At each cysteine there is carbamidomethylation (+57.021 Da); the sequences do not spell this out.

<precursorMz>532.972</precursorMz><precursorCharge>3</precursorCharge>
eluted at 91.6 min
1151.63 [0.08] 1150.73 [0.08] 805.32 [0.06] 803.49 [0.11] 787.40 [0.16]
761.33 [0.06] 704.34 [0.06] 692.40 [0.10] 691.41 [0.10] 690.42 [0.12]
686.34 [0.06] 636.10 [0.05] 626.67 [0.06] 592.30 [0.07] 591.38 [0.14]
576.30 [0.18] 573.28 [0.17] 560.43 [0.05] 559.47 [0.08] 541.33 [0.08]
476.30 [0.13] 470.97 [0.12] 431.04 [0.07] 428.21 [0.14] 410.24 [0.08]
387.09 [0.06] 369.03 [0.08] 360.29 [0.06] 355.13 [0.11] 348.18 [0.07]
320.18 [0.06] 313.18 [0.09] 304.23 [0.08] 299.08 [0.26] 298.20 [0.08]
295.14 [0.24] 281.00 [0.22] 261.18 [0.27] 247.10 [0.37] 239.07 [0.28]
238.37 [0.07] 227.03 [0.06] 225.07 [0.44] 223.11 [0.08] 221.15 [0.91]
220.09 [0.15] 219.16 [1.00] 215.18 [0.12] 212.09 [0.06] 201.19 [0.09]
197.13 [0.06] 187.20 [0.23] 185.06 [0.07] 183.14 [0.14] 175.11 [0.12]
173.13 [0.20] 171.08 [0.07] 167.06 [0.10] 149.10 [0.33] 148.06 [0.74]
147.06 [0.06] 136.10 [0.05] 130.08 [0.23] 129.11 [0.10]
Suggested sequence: FVTVPLHLVSSIER
Reliability: firm
Modifications: none
Intensity explained: 26%
Stretches of unproven order: F1-V2, P5-L6, S10-I12
Fragment matches:
175.11	y1
219.16	a2
247.10	b2
304.23	y2
320.18	a3
348.18	b3
470.97	y8++
573.28	y5-H2O
576.30	y10++
591.38	y5
592.30	y5 13C
690.42	y6
803.49	y7
1150.73	y10

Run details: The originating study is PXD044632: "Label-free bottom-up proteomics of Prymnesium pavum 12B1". Origin (species): Prymnesium parvum. Conditions of this sample: strain: 12B1; material: lyophilized cell pellet; extract: tryptic peptides (urea/SDS lysate). Peptides were generated by digestion with trypsin. How were the spectra acquired? On Orbitrap Fusion, using HCD. Fragment m/z values are accurate only to about 0.5.